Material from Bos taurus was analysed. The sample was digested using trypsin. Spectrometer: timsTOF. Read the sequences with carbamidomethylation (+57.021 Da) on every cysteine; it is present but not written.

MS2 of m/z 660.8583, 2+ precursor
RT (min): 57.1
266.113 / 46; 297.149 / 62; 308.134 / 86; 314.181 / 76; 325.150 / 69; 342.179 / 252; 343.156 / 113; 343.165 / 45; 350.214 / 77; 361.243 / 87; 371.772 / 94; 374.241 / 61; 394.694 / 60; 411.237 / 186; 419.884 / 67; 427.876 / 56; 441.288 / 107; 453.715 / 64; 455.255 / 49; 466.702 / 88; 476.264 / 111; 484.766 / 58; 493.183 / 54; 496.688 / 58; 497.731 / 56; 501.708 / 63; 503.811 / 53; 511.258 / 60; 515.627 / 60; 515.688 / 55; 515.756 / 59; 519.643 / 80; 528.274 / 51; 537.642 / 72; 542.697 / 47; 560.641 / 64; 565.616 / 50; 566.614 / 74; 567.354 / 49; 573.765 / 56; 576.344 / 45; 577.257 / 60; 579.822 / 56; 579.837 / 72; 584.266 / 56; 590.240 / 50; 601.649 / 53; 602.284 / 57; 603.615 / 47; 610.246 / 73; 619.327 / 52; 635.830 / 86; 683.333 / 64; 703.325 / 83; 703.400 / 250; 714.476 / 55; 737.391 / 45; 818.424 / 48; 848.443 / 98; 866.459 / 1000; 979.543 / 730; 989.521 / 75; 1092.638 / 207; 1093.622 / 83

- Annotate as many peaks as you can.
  [(314.181, "a3"), (325.150, "b3-NH3"), (342.179, "b3"), (361.243, "y3"), (455.255, "b4"), (476.264, "y4"), (703.400, "y6"), (848.443, "y7-H2O"), (866.459, "y7"), (979.543, "y8"), (1092.638, "y9")]

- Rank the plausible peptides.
  NNLIYQVDTLK
Confidence: very high, 99%
Competing matches: -

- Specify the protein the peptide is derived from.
  Leucine-rich repeat flightless-interacting protein 2 (LRRFIP2, Q2T9W6), residues 138 to 148.

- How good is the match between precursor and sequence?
  The calculated m/z equals 660.8615; accordingly, the error equals -4.9 ppm.